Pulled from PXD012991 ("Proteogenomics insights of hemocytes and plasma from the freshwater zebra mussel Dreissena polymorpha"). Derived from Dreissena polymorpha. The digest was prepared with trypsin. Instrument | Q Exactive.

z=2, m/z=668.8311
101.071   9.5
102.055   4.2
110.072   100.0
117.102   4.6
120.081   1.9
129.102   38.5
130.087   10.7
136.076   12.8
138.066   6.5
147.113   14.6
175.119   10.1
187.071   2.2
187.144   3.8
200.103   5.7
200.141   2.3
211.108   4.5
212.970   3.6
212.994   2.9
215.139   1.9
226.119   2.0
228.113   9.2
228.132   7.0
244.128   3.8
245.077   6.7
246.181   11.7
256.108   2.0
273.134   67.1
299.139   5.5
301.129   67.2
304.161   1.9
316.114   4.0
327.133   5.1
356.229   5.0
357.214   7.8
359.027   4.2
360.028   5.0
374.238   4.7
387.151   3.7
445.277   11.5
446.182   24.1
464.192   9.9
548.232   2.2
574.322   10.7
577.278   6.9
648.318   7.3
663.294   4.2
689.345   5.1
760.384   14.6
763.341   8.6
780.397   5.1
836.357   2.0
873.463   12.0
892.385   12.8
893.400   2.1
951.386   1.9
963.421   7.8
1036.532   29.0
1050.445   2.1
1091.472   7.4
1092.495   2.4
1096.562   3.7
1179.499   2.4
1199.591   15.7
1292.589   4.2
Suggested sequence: HYYLADEAQVK
Probability correct: 0.99
Monoisotopic mass: 1335.6459 Da | Share of listed intensity explained: 85% | Cleavages seen: 10 of 10 | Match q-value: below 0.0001 | From protein: Phosphoglycerate mutase (DPMN_164016, A0A9D4ESX3) | Taxon: Dreissena polymorpha | Neutral mass: 1335.648 Da | Order not shown by the fragments: none
Peak labels:
110.07 imm(H)
301.13 b2
273.13 a2
129.10 y1-18
1036.53 y9
446.18 b3-18
1199.59 y10
760.38 y7
147.11 y1
136.08 imm(Y)
892.39 b7
873.46 y8
246.18 y2
445.28 y4
574.32 y5
130.09 y1-17
464.19 b3
101.07 imm(Q)
763.34 b6
963.42 b8
357.21 y3-17
1091.47 b9
648.32 b5
228.13 int. QV
577.28 b4
245.08 int. DE
200.10 int. AQ
299.14 int. YY-28
327.13 int. YY
689.35 y6
356.23 y3-18
374.24 y3
102.06 imm(E)
316.11 int. ADE
387.15 int. ADEA
200.14 int. QV-28
187.07 int. AD